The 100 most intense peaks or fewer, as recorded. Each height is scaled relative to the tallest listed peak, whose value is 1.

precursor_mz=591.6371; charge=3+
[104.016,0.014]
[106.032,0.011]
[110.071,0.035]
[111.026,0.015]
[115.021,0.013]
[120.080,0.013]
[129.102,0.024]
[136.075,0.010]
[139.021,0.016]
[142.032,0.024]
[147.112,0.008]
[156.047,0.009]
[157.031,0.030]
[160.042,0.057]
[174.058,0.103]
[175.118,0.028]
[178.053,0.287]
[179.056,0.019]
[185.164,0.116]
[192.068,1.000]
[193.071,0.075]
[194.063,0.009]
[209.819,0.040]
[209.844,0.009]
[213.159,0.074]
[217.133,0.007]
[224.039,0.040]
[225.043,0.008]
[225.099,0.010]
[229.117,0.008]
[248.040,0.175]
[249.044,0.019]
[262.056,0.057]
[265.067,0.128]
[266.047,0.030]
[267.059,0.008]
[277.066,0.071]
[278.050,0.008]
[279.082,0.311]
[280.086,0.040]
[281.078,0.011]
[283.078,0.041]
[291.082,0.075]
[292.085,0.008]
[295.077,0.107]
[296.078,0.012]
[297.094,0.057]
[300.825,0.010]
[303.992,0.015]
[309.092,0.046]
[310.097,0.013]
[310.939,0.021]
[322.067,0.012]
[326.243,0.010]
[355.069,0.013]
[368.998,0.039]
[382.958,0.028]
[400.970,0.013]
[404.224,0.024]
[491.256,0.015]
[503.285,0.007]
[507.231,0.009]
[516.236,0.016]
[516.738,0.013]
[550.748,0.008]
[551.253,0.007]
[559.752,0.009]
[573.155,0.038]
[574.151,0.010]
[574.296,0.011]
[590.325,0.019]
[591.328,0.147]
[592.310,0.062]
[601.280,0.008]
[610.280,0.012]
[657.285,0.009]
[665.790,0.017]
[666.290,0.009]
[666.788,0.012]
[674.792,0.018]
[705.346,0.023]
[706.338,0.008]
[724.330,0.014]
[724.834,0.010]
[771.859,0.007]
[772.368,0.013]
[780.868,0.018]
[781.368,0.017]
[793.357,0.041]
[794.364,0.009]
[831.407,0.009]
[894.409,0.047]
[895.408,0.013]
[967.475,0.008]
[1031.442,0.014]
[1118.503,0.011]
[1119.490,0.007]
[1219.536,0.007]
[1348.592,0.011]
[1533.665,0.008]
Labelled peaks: 185.164 [a2], 213.159 [b2], 894.409 [y9], 793.357 [y8], 110.071 [H immonium], 175.118 [y1], 705.346 [b14-NH3++], 674.792 [y13++], 780.868 [y15++], 781.368 [y15++ isotope], 665.790 [y13-H2O++], 516.236 [y10++], 491.256 [y5], 724.330 [y14++], 895.408 [y9 isotope], 772.368 [y15-NH3++], 516.738 [y10++ isotope], 666.788 [y13-H2O++ 2nd isotope], 610.280 [y12++], 1118.503 [y11], 1348.592 [y13], 724.834 [y14++ isotope], 326.243 [b3], 559.752 [y11++], 794.364 [y8 isotope], 666.290 [y13-H2O++ isotope], 507.231 [y10-H2O++], 550.748 [y11-H2O++], 601.280 [y12-H2O++], 551.253 [y11-H2O++ isotope], 1219.536 [y12], 771.859 [y15-H2O++]
Possible identities: {"IVLVETSHTGNMGSTAR": 0.90}
Mass error: +0.4 ppm | Explained intensity: 15% | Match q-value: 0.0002 | Precursor neutral mass: 1771.889 Da | Residues whose order the peaks leave open: I1-V2, G10-M12, G13-A16

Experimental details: The protease here was trypsin. The mass spectrometer was Q Exactive HF.